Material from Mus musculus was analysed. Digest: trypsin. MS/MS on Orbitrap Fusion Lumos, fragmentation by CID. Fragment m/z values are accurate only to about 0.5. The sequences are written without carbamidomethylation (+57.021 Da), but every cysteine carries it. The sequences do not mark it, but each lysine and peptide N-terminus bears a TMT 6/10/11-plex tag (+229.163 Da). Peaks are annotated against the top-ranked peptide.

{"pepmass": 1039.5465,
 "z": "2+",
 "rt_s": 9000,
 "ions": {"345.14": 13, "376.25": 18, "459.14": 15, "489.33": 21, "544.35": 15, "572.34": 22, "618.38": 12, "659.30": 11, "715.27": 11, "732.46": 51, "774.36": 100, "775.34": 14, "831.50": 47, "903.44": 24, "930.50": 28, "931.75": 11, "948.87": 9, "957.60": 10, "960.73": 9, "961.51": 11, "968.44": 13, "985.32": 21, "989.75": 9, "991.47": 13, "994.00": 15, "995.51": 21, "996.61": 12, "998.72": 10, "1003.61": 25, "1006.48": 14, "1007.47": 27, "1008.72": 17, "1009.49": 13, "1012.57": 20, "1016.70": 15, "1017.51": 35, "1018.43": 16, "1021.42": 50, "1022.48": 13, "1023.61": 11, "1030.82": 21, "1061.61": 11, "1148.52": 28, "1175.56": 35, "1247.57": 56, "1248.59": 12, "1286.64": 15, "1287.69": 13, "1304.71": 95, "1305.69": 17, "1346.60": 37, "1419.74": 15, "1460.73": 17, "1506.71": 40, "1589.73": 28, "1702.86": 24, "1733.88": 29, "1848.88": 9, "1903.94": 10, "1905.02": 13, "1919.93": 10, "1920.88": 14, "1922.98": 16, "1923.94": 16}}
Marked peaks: 376.25 y1, 489.33 y2, 618.38 y3, 732.46 y4, 831.50 y5, 930.50 y6, 1061.61 y7, 1175.56 y8, 1304.71 y9, 1419.74 y10, 1506.71 y11, 1733.88 y13, 345.14 b1, 459.14 b2, 572.34 b3, 659.30 b4, 774.36 b5, 903.44 b6, 1017.51 b7, 1148.52 b8, 1247.57 b9, 1346.60 b10, 1460.73 b11, 1589.73 b12, 1702.86 b13, 1286.64 y9-H2O, 544.35 a3, 1030.82 precursor-H2O++, 775.34 b5 isotope, 1018.43 b7 isotope, 1248.59 b9 isotope, 1305.69 y9 isotope
Top candidate: DNISDENMVVNELK (prob. 99%)
Calculated mass: 2077.0767 Da | Precursor mass error: +0.8 ppm | Matched intensity: 66% | Backbone bonds with an ion: 13 of 13 | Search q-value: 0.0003 | Source protein: Acetyl-coenzyme A synthetase 2-like, mitochondrial (Acss1, Q99NB1) | Residues: 593-606 | Neutral mass: 2077.078 Da